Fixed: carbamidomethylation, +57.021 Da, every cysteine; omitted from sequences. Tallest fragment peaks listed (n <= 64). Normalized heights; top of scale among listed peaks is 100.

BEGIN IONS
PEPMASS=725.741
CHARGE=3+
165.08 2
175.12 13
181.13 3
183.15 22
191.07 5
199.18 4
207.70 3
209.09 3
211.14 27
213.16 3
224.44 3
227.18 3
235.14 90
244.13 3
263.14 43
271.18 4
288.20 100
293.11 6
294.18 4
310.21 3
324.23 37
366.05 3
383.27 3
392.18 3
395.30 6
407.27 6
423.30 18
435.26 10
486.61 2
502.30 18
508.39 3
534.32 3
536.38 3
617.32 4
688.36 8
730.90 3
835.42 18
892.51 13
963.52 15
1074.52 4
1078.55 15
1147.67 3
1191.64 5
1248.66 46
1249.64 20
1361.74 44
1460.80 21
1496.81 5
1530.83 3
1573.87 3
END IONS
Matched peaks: 175.12 is y1, 183.15 is internal PL-CO, 199.18 is internal LL-CO, 211.14 is internal PL, 213.16 is internal LV, 227.18 is internal LL, 235.14 is a2, 244.13 is internal DK, 263.14 is b2, 271.18 is y2-NH3, 288.20 is y2, 293.11 is internal YE, 324.23 is internal PLL, 383.27 is internal LVLG, 392.18 is b3, 423.30 is internal PLLV, 502.30 is y4, 536.38 is internal PLLVL, 617.32 is y5, 688.36 is y6, 730.90 is y13^2+, 835.42 is y7, 892.51 is y16^2+, 963.52 is y8, 1078.55 is y9, 1191.64 is y10, 1248.66 is y11, 1361.74 is y12, 1460.80 is y13, 1573.87 is y14
Likeliest peptide: VYEPLLVLGLDKFADVDIR
Confidence in the match: very strong, 99%
Mods: none | Monoisotopic mass: 2174.1987 Da | Bonds covered: 15 of 18 | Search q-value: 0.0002 | Protein: 40S ribosomal protein S16 (BJF96_g1881, A0A2J8CCU4) | Species: Verticillium dahliae | Observed mass: 2174.201 Da

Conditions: The sample analysed here came from Verticillium dahliae JR2. Mycelium grown 72 h in potato dextrose medium; lysate GFP-Trap pull-down, glycine elution, chloroform-methanol precipitation, RapiGest, trypsin digestion, StageTip cleanup; nanoLC on PepMap C18 50 cm column, Q Exactive HF, HCD, label-free quantification. Sample details: strain: JR2; material: mycelium; medium: potato dextrose medium; time: 72 h growth; extract: GFP-Trap affinity pull-down. The proteins had been digested by trypsin. The measurements were made on Q Exactive HF. Fragments with a clear isotope pattern were recalculated as singly charged ions.